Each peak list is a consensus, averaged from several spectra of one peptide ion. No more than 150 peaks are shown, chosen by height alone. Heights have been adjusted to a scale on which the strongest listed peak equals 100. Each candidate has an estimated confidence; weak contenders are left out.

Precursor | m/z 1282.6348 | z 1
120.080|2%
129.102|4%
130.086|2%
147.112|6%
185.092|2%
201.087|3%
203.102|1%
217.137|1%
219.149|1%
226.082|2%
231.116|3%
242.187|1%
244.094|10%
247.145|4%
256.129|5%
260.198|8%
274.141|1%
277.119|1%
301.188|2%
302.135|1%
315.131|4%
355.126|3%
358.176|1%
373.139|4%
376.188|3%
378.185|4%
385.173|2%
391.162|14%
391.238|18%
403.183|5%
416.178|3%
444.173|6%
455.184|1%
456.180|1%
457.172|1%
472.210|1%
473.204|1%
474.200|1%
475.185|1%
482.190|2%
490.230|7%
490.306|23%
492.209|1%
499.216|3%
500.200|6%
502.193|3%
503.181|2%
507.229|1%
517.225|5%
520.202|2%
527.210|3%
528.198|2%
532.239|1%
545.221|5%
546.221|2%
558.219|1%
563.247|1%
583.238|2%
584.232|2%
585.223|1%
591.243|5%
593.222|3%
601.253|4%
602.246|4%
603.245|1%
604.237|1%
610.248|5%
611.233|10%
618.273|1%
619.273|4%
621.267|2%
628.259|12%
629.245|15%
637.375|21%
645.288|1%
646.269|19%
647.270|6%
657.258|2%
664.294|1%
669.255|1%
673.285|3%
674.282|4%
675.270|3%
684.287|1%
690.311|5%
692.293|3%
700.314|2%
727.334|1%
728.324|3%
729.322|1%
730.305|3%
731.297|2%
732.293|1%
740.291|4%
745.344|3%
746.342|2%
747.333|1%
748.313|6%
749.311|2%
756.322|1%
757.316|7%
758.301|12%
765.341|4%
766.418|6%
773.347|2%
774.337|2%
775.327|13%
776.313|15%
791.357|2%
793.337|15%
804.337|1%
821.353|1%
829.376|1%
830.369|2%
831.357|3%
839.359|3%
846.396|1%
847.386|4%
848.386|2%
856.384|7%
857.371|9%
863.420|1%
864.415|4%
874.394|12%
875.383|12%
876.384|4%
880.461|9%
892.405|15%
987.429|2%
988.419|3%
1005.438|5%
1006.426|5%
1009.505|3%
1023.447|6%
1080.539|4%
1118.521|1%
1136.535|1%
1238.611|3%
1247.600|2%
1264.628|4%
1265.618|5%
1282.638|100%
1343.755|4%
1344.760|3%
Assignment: TTAENEFVMLK - very high
Mods: none | Formula: C56H91N13O19S | Cleavages seen: 9 of 10 | Taxon: Homo sapiens | Residues the ladder does not order: none
Identified fragments: 120.080 immonium F | 129.102 y1-H2O | 147.112 y1 | 201.087 int(AE) | 203.102 b2 | 219.149 int(FV-CO) | 226.082 int(EN-H2O) | 231.116 int(VM) | 242.187 y2-H2O | 244.094 int(EN) | 247.145 int(FV) | 260.198 y2 | 274.141 b3 | 277.119 int(EF) | 302.135 int(TAE) | 315.131 int(AEN) | 355.126 int(ENE-H2O) | 358.176 int(EFV-H2O) | 373.139 int(ENE) | 376.188 int(EFV) | 378.185 int(FVM) | 391.162 int(NEF) | 391.238 y3 | 403.183 b4 | 416.178 int(TAEN) | 444.173 int(AENE) | 490.230 int(NEFV) | 490.306 y4 | 499.216 b5-H2O | 500.200 b5-NH3 | 507.229 int(EFVM) | 517.225 b5 | 520.202 int(ENEF) | 618.273 a6 | 628.259 b6-H2O | 629.245 b6-NH3 | 637.375 y5 | 646.269 b6 | 647.270 b6 iso1 | 765.341 a7 | 766.418 y6 | 775.327 b7-H2O | 776.313 b7-NH3 | 793.337 b7 | 864.415 a8 | 874.394 b8-H2O | 875.383 b8-NH3 | 876.384 b8-NH3 iso1 | 880.461 y7 | 892.405 b8 | 1005.438 b9-H2O | 1006.426 b9-NH3 | 1009.505 y8 | 1023.447 b9 | 1080.539 y9 | 1118.521 b10-H2O | 1136.535 b10 | 1264.628 p-H2O | 1265.618 p-NH3 | 1282.638 p

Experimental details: Sample source (organism): Homo sapiens. The fragmentation method was HCD.